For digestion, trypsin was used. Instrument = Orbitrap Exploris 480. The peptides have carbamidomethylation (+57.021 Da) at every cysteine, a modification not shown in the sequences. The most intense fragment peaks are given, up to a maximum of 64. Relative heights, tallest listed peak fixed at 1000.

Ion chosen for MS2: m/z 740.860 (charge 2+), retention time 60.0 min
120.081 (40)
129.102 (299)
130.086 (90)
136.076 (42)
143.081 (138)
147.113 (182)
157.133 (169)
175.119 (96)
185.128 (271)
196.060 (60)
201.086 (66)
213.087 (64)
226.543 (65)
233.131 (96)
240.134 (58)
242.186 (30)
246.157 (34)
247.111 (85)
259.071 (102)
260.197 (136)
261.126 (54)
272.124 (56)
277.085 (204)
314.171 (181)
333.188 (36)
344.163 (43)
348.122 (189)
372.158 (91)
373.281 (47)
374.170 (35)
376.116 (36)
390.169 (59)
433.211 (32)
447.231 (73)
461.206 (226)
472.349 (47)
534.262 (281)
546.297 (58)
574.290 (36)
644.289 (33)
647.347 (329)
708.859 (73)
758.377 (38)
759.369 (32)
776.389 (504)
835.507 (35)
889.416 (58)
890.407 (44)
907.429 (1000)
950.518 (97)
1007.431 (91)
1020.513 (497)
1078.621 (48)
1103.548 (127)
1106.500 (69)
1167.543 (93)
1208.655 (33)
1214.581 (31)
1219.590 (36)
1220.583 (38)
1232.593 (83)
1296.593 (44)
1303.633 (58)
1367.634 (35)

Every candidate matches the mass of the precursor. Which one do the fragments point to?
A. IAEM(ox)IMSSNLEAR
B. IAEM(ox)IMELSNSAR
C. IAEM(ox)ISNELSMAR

Option B.

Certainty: 99%
Assignments:
  157.13 a2
  175.12 y1
  185.13 b2
  201.09 internal AE
  233.13 internal M(ox)I-28
  246.16 y2
  261.13 internal M(ox)I
  277.09 internal EM(ox)
  314.17 b3
  333.19 y3
  348.12 internal AEM(ox)
  372.16 internal EM(ox)I-18
  390.17 internal EM(ox)I
  433.21 a4
  447.23 y4
  461.21 b4
  534.26 y5
  546.30 a5
  574.29 b5
  647.35 y6
  708.86 precursor-64^2
  758.38 y7-18
  759.37 y7-17
  776.39 y7
  889.42 y8-18
  890.41 y8-17
  907.43 y8
  1020.51 y9
  1103.55 y10-64
  1167.54 y10
  1232.59 y11-64
  1296.59 y11
  1303.63 y12-64
  1367.63 y12